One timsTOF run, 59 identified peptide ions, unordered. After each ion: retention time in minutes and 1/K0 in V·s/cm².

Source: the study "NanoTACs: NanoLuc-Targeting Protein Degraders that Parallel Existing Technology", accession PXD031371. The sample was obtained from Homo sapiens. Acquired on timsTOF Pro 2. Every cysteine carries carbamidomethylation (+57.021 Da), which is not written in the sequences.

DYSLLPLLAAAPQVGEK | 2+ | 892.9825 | 107.9 min | 1.079
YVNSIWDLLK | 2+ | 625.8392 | 104.4 min | 0.903
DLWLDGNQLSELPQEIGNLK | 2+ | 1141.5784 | 110.3 min | 1.226
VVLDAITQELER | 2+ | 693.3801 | 91.6 min | 0.977
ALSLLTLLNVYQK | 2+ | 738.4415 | 109.7 min | 1.016
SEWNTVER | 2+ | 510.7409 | 42.3 min | 0.820
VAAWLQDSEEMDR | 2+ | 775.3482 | 73.9 min | 0.994
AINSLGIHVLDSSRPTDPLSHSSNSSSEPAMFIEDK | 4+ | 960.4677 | 91.5 min | 0.991
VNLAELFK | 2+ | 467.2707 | 89.0 min | 0.812
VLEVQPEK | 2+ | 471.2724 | 39.6 min | 0.794
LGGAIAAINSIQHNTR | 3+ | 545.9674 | 65.3 min | 0.810
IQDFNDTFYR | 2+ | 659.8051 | 70.1 min | 0.924
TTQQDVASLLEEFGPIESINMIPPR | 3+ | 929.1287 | 114.4 min | 1.108
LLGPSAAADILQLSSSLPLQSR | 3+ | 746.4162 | 110.5 min | 0.996
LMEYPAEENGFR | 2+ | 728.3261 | 67.3 min | 0.961
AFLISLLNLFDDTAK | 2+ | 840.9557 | 118.5 min | 1.132
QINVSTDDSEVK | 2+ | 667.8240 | 45.0 min | 0.924
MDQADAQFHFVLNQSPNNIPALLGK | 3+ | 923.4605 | 100.8 min | 0.980
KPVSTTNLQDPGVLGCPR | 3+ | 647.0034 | 58.9 min | 0.834
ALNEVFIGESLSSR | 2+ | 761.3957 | 85.0 min | 1.001
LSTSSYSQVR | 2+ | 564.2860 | 41.2 min | 0.858
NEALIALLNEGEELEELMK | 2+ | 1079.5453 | 117.9 min | 1.224
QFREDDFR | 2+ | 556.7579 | 40.5 min | 0.856
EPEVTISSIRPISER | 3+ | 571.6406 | 68.8 min | 0.853
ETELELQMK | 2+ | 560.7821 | 59.0 min | 0.868
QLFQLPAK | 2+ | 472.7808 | 69.1 min | 0.804
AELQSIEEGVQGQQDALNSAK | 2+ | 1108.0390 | 77.9 min | 1.193
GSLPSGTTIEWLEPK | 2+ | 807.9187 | 91.6 min | 1.033
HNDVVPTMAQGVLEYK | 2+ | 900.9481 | 75.1 min | 1.083
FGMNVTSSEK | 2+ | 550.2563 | 46.8 min | 0.866
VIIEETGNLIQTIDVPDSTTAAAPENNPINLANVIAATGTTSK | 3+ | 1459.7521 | 111.2 min | 1.284
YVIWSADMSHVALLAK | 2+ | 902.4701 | 95.7 min | 1.177
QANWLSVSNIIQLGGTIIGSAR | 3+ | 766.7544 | 116.5 min | 0.983
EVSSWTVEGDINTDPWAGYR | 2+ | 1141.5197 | 96.9 min | 1.187
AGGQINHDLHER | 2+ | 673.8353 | 12.5 min | 0.947
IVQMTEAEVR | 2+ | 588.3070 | 50.2 min | 0.851
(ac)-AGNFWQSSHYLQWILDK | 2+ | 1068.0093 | 111.8 min | 1.245
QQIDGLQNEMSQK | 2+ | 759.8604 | 53.7 min | 0.971
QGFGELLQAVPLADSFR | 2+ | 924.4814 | 108.8 min | 1.099
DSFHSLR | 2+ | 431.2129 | 34.2 min | 0.791
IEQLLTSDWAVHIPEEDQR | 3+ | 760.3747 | 94.0 min | 0.884
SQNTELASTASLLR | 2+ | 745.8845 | 71.9 min | 0.981
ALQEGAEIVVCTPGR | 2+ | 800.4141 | 67.1 min | 1.015
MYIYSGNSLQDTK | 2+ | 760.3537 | 62.8 min | 0.989
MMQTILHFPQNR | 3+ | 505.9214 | 72.2 min | 0.781
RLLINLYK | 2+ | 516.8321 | 63.5 min | 0.847
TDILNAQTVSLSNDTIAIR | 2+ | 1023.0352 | 94.0 min | 1.166
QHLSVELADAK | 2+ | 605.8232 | 45.6 min | 0.906
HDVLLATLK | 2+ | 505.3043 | 55.5 min | 0.878
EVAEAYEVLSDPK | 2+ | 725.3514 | 70.4 min | 0.984
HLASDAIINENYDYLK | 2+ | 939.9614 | 79.2 min | 1.116
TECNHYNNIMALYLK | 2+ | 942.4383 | 82.0 min | 1.117
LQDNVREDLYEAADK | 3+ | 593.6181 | 62.0 min | 0.803
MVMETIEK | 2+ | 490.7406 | 48.6 min | 0.805
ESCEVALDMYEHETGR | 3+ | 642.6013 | 69.3 min | 0.872
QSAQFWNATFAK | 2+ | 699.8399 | 77.0 min | 0.936
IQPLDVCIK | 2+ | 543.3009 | 69.1 min | 0.854
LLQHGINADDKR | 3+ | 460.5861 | 33.2 min | 0.771
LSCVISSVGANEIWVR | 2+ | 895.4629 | 92.2 min | 1.051